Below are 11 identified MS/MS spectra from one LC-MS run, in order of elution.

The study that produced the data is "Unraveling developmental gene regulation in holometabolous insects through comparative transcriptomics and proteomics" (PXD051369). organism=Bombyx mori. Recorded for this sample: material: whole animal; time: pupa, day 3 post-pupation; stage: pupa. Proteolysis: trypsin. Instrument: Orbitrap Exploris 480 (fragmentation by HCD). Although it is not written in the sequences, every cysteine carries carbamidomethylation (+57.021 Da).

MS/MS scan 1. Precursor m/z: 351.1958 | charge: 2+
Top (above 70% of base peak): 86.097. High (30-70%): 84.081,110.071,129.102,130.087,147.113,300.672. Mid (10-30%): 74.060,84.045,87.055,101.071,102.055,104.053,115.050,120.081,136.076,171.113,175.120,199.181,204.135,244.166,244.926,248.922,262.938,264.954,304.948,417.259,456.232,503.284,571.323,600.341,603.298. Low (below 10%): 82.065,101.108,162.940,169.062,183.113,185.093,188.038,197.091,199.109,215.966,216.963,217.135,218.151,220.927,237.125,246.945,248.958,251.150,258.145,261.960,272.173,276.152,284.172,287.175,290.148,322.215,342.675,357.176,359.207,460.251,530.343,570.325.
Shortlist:
#1 TPSTAPK, fairly confident, 90%
Modified residues: none
Order not shown by the fragments: S3-A5
What each peak is: 74.060 a1; 84.081 imm(K-17); 101.108 imm(K); 129.102 y1-18; 130.087 y1-17; 147.113 y1; 171.113 a2; 199.109 b2; 244.166 y2; 258.145 a3; 300.672 y6^2; 357.176 int(PSTA); 503.284 y5; 600.341 y6

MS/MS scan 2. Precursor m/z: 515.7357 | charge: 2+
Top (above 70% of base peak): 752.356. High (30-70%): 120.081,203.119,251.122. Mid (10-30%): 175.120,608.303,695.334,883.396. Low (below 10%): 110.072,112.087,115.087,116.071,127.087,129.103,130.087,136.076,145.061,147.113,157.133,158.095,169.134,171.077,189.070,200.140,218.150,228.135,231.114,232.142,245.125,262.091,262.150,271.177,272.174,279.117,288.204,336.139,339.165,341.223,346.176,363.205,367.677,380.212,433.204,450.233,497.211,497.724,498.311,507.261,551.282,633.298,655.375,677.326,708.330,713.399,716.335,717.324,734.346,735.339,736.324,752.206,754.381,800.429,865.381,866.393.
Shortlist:
#1 FMGSGTSTSR, confident, 99%
Modified residues: none
Order not shown by the fragments: S7-T8
What each peak is: 112.087 imm(R-17); 120.081 imm(F); 145.061 int(GS); 158.095 y1-17; 175.120 y1; 189.070 int(MG); 245.125 y2-17; 251.122 a2; 262.150 y2; 279.117 b2; 336.139 b3; 339.165 y7-18^2; 346.176 y3-17; 367.677 y8-18^2; 433.204 y4-17; 450.233 y4; 551.282 y5; 608.303 y6; 677.326 y7-18; 695.334 y7; 734.346 y8-18; 752.356 y8; 865.381 y9-18; 883.396 y9

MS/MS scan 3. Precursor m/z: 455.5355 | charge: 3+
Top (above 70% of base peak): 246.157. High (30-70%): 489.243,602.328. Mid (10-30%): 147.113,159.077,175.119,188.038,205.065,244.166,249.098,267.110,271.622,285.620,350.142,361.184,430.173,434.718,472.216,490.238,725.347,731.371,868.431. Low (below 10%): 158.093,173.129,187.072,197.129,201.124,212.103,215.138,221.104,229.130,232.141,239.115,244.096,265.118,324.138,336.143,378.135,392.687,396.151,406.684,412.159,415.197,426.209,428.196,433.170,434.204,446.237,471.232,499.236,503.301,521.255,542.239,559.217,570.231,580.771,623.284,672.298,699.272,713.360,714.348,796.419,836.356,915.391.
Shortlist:
#1 GM(ox)YEHELQDAR, confident, 99%
Modified residues: oxidation on M2
Order not shown by the fragments: G1-M2
What each peak is: 158.093 y1-17; 159.077 int(DA-28); 175.119 y1; 187.072 int(DA); 205.065 b2; 229.130 y2-17; 239.115 int(EH-28); 244.096 int(QD); 246.157 y2; 249.098 int(EH-18); 267.110 int(EH); 361.184 y3; 396.151 int(EHE); 426.209 y7-17^2; 430.173 int(YEH); 433.170 b4-64; 434.204 precursor-64^3; 434.718 y7^2; 471.232 y4-18; 472.216 y4-17; 489.243 y4; 490.238 y8-18^2; 499.236 y8^2; 559.217 int(YEHE); 570.231 b5-64; 580.771 y9^2; 602.328 y5; 699.272 b6-64; 713.360 y6-18; 714.348 y6-17; 731.371 y6; 868.431 y7

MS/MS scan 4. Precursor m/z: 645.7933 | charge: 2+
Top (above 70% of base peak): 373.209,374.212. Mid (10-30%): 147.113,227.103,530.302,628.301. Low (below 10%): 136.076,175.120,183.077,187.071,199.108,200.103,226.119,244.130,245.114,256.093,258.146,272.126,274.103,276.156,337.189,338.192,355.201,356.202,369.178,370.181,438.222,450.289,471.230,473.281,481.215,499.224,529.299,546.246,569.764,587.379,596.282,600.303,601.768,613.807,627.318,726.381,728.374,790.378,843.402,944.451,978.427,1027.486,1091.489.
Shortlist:
#1 AQM(ox)TDYDRFK, fairly confident, 90%
Modified residues: oxidation on M3
Order not shown by the fragments: A1-Q2, Y6-F9
What each peak is: 136.076 imm(Y); 147.113 y1; 183.077 b2-17; 200.103 b2; 546.246 y8^2; 601.768 y9-17^2; 728.374 y5; 843.402 y6; 944.451 y7; 1027.486 y8-64; 1091.489 y8

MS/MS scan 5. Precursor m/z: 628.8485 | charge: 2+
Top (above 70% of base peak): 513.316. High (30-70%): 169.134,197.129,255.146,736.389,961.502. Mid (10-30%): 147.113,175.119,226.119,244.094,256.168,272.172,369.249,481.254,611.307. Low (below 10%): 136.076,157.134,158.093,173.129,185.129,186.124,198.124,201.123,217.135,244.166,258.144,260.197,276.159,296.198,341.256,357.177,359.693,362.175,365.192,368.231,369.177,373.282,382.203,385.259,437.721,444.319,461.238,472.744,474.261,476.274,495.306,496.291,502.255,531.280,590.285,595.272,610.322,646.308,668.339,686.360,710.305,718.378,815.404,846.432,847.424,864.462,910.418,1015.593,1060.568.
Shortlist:
#1 VPVPQPYTVEK, confident, 99%
Modified residues: none
Order not shown by the fragments: V1-P2, P4-Q5, P6-Y7, T8-V9
What each peak is: 136.076 imm(Y); 147.113 y1; 169.134 a2; 173.129 int(TV-28); 197.129 b2; 198.124 int(PQ-28); 201.123 int(TV); 226.119 int(PQ); 258.144 y2-18; 276.159 y2; 296.198 b3; 359.693 y6-18^2; 362.175 int(PYT); 461.238 int(PYTV); 472.744 y8-17^2; 476.274 y4; 481.254 y8^2; 590.285 int(PYTVE); 718.378 y6-18; 736.389 y6; 846.432 y7-18; 847.424 y7-17; 961.502 y8; 1060.568 y9

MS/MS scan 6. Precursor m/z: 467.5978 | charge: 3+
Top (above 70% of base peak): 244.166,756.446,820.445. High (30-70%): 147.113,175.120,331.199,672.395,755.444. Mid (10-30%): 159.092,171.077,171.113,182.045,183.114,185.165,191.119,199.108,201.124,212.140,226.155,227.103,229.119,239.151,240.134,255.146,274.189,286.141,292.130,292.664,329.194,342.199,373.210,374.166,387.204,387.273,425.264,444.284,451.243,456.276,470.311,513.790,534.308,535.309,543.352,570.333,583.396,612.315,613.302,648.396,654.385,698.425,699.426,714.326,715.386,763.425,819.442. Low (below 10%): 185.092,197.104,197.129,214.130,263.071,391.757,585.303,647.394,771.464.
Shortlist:
#1 QKPEFVEVISPK, confident, 99%
Modified residues: none
Order not shown by the fragments: Q1-F5
What each peak is: 147.113 y1; 214.130 y4-17^2; 226.155 y2-18; 239.151 b2-18; 240.134 b2-17; 244.166 y2; 331.199 y3; 444.284 y4; 543.352 y5; 612.315 b5-18; 613.302 b5-17; 654.385 y6-18; 672.395 y6; 771.464 y7
Looks chimeric with: IGDLM(ox)IVR/2 at m/z 466.77, with 171.113 b2; 175.120 y1; 274.189 y2; 286.141 b3; 387.273 y3; 534.308 y4; 647.394 y5; 819.442 y7

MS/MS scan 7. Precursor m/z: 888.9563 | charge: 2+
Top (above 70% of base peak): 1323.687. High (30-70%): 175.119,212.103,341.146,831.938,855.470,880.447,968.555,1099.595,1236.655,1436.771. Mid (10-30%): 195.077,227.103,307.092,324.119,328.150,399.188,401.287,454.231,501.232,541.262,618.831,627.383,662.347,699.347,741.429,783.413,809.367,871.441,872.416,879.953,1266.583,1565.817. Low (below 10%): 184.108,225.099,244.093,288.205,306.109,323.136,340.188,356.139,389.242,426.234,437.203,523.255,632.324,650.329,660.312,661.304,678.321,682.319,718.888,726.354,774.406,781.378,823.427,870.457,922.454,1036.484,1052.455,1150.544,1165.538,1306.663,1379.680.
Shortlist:
#1 NPEISHMLNNPELLR, confident, 99%
Modified residues: none
Order not shown by the fragments: P11-E12
What each peak is: 175.119 y1; 184.108 a2; 195.077 b2-17; 212.103 b2; 225.099 int(SH); 227.103 int(PE); 288.205 y2; 323.136 b3-18; 324.119 b3-17; 340.188 int(PEI); 341.146 b3; 356.139 int(SHM); 401.287 y3; 426.234 a4; 437.203 b4-17; 454.231 b4; 523.255 b5-18; 541.262 b5; 618.831 y10^2; 627.383 y5; 650.329 a6; 660.312 b6-18; 662.347 y11^2; 678.321 b6; 718.888 y12^2; 741.429 y6; 774.406 y13-18^2; 783.413 y13^2; 809.367 b7; 823.427 y14-17^2; 831.938 y14^2; 855.470 y7; 879.953 precursor-18^2; 880.447 precursor-17^2; 922.454 b8; 968.555 y8; 1036.484 b9; 1099.595 y9; 1150.544 b10; 1236.655 y10; 1306.663 y11-17; 1323.687 y11; 1436.771 y12; 1565.817 y13

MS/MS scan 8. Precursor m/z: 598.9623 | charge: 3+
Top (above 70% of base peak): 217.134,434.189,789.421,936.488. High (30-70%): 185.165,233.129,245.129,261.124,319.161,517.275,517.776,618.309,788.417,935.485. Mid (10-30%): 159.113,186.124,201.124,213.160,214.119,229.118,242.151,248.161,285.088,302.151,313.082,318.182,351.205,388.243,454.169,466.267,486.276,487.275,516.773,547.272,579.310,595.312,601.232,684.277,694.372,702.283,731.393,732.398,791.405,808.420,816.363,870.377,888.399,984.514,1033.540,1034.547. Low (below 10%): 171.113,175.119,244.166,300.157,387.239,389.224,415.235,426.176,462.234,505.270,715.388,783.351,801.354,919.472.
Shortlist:
#1 DSNHFTVSVNVEAFTK, fairly confident, 90%
Modified residues: none
Order not shown by the fragments: D1-H4, A13-F14, T15-K16
What each peak is: 248.161 y2; 426.176 a4; 454.169 b4; 466.267 y4; 595.312 y5; 601.232 b5; 684.277 b6-18; 694.372 y6; 702.283 b6; 783.351 b7-18; 791.405 y7-17; 801.354 b7; 808.420 y7; 816.363 b15-17^2; 870.377 b8-18; 888.399 b8

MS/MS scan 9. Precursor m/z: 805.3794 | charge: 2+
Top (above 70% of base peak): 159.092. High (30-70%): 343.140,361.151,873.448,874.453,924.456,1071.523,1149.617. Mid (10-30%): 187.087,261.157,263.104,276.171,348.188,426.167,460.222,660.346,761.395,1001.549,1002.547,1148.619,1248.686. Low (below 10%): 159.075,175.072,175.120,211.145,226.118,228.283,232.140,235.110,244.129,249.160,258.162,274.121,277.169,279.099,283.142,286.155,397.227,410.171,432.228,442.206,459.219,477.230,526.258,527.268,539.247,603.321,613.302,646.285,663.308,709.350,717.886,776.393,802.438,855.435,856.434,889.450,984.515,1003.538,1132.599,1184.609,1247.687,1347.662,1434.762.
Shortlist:
#1 FDYIFYTGGTNVGR, fairly confident, 90%
Modified residues: none
Order not shown by the fragments: F1-D2, G9-V12
What each peak is: 175.120 y1; 232.140 y2; 235.110 a2; 263.104 b2; 426.167 b3; 527.268 y10-18^2; 539.247 b4; 603.321 y6; 660.346 y7; 761.395 y8; 924.456 y9; 1071.523 y10; 1184.609 y11; 1347.662 y12
Looks chimeric with: SSWVFKPLWESNK/2 at m/z 804.42, with 175.072 b2; 261.157 y2; 348.188 y3; 361.151 b3; 460.222 b4; 477.230 y4; 663.308 y5; 776.393 y6; 873.448 y7; 1001.549 y8; 1148.619 y9; 1247.687 y10

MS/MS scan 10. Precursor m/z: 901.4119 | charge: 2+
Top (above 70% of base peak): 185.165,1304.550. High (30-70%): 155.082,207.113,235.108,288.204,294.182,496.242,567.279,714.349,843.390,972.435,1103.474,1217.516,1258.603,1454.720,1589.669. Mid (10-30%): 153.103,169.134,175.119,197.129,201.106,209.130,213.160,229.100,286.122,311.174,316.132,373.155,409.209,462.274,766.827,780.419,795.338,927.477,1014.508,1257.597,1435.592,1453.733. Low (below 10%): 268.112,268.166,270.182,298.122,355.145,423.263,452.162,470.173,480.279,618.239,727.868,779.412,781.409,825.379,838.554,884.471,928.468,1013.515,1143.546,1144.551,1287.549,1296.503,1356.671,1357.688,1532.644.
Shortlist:
#1 VIGPMSNMEEFASDFK, confident, 99%
Modified residues: none
Order not shown by the fragments: V1-I2, F15-K16
What each peak is: 155.082 int(GP); 185.165 a2; 201.106 int(PM-28); 213.160 b2; 229.100 int(PM); 268.166 int(IGP); 270.182 b3; 286.122 int(GPM); 294.182 y2; 298.122 int(PMS-18); 316.132 int(PMS); 373.155 int(GPMS); 409.209 y3; 496.242 y4; 567.279 y5; 714.349 y6; 766.827 y13^2; 795.338 y14^2; 825.379 y7-18; 843.390 y7; 972.435 y8; 1103.474 y9; 1217.516 y10; 1304.550 y11; 1435.592 y12; 1532.644 y13; 1589.669 y14

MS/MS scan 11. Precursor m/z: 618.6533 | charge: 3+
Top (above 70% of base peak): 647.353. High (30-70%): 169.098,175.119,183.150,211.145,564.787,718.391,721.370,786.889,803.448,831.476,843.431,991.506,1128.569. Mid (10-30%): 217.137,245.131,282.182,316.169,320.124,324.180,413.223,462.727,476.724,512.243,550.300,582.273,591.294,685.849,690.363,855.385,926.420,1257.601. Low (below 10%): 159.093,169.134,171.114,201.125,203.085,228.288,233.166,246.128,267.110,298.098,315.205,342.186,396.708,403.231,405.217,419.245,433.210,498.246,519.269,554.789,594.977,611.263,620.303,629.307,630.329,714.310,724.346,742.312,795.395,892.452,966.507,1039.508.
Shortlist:
#1 APLMALEHCIAPFLDR, confident, 99%
Modified residues: only the fixed ones
Order not shown by the fragments: L14-D15
What each peak is: 169.098 b2; 175.119 y1; 183.150 int(PL-28); 203.085 int(MA); 211.145 int(PL); 217.137 int(LM-28); 245.131 int(LM); 267.110 int(EH); 282.182 b3; 298.098 int(HC); 316.169 int(LMA); 324.180 y5^2; 342.186 int(PLM); 403.231 y3; 413.223 b4; 512.243 b9^2; 550.300 y4; 564.787 y9^2; 594.977 y15^3; 620.303 y10-18^2; 629.307 y10^2; 630.329 y5-17; 647.353 y5; 685.849 y11^2; 718.391 y6; 721.370 y12^2; 786.889 y13^2; 831.476 y7; 843.431 y14^2; 991.506 y8; 1128.569 y9; 1257.601 y10